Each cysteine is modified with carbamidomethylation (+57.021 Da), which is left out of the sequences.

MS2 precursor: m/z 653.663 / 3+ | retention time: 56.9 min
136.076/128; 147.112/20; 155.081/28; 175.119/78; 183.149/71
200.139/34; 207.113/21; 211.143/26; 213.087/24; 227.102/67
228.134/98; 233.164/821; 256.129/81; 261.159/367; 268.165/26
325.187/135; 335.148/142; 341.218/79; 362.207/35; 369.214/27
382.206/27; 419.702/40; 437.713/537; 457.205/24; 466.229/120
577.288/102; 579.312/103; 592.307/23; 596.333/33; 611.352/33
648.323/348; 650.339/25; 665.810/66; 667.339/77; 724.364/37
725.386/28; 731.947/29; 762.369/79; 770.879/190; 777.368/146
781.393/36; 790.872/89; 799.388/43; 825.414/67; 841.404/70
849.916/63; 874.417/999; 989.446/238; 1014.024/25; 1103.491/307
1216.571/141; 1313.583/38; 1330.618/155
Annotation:
mz,ion
874.417,y6
233.164,a2
437.713,y6++
261.159,b2
648.323,y4
1103.491,y8
989.446,y7
770.879,y12++
1330.618,y10
777.368,y5
335.148,y2
1216.571,y9
325.187,int PLN
577.288,y3
228.134,int LN
790.872,y13-NH3++
256.129,int TGP
341.218,int LNL
762.369,y12-NH3++
175.119,y1
667.339,int PLNLND
183.149,int PL-CO
841.404,y14-NH3++
227.102,int PE
665.810,y10++
849.916,y14++
799.388,y13++
1313.583,y10-NH3
362.207,b3
200.139,int LN-CO
611.352,b6-H2O
155.081,int GP
382.206,int GPLN
369.214,int LTGP
211.143,int PL
268.165,int GPL
457.205,int NLND
213.087,int DP
Candidates, best first:
1) FLTGPLNLNDPEAK(+114.04)CR	99%
Modified residues: a diglycine remnant of ubiquitin on K14; Formula: C84H135N25O27S; Calculated mass: 1957.9680 Da; Share of listed intensity explained: 89%; Measured neutral mass: 1957.967 Da

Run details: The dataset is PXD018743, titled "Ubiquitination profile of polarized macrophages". The origin of the sample is Mus musculus. Urea lysis, DTT reduction, iodoacetamide alkylation, trypsin digestion, C18 desalting, K-ε-GG antibody enrichment (PTMScan); nanoLC on 30 cm C18 column, Q Exactive Plus data-dependent top 10, positive mode. Peptides were generated by digestion with trypsin. Fragment ions were generated by HCD.